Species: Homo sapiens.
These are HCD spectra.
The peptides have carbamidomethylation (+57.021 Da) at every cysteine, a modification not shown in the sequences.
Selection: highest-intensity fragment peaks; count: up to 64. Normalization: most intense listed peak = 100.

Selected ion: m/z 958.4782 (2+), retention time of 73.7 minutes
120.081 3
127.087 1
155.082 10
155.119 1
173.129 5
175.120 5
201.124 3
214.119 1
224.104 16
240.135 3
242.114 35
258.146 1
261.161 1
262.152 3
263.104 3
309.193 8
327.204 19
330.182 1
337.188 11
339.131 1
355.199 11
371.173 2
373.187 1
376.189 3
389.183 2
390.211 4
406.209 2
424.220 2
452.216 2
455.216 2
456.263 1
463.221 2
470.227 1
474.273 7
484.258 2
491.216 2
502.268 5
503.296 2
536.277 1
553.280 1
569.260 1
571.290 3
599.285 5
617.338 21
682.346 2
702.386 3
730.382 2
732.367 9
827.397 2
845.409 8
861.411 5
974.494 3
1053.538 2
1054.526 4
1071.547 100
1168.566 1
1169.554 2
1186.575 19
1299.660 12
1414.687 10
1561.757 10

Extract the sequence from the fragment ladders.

The precursor is at m/z 958.4782, its charge is 2+, and its neutral mass is 1914.942 Da.

y ladder, starting at 19.018 for water plus a proton, read from the C-terminus:
y1 175.120: +156.102 = R
y2 262.152: +87.032 = S
y3 390.211: +128.059 = Q
y4 503.296: +113.085 = L/I
y5 617.338: +114.042 = N
y6 732.367: +115.029 = D
y7 861.411: +129.044 = E
y8 974.494: +113.083 = L/I
y9 1071.547: +97.053 = P
y10 1186.575: +115.028 = D
y11 1299.660: +113.085 = L/I
y12 1414.687: +115.027 = D
y13 1561.757: +147.070 = F
Beyond the last y ion, up to the whole peptide (MH+): 354.19 = an unassigned stretch

From a start of one proton (1.007), the b ions read from the N-terminal end:
b2 155.082: +154.075 = a gap that may be G + P (this step gives no order)
b3 242.114: +87.032 = S
b4 355.199: +113.085 = L/I
b5 502.268: +147.069 = F
b7 730.382: +228.114 = a gap that may be D + L/I, or E + V (this step gives no order)
b8 845.409: +115.027 = D

What the steps support is <154.075>SLFDLDPLEDNLQSR; they leave the rest open. L = Leu or Ile.

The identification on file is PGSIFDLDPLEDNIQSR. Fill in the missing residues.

154.075 Da is PG, whose residues add up to 154.074.
The peptide's calculated mass is 1914.932 Da.

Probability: 99%
Matched peaks: [(120.081, "imm. F"), (127.087, "a_2"), (155.082, "b_2"), (173.129, "int(SI-CO)"), (175.120, "y_1"), (201.124, "int(SI)"), (214.119, "a_3"), (224.104, "b_3-H2O"), (240.135, "int(GSI-H2O)"), (242.114, "b_3"), (258.146, "int(GSI)"), (261.161, "int(IF)"), (262.152, "y_2"), (263.104, "int(FD)"), (327.204, "a_4"), (337.188, "b_4-H2O"), (355.199, "b_4"), (373.187, "y_3-NH3"), (376.189, "int(IFD)"), (390.211, "y_3"), (455.216, "int(DPLE)"), (463.221, "int(SIFD)"), (474.273, "a_5"), (484.258, "b_5-H2O"), (491.216, "int(FDLD)"), (502.268, "b_5"), (503.296, "y_4"), (536.277, "y_9^2"), (569.260, "int(PLEDN)"), (599.285, "b_6-H2O"), (617.338, "y_5"), (682.346, "int(PLEDNI)"), (702.386, "a_7"), (730.382, "b_7"), (732.367, "y_6"), (827.397, "b_8-H2O"), (845.409, "b_8"), (861.411, "y_7"), (974.494, "y_8"), (1053.538, "y_9-H2O"), (1054.526, "y_9-NH3"), (1071.547, "y_9"), (1168.566, "y_10-H2O"), (1169.554, "y_10-NH3"), (1186.575, "y_10"), (1299.660, "y_11"), (1414.687, "y_12"), (1561.757, "y_13")]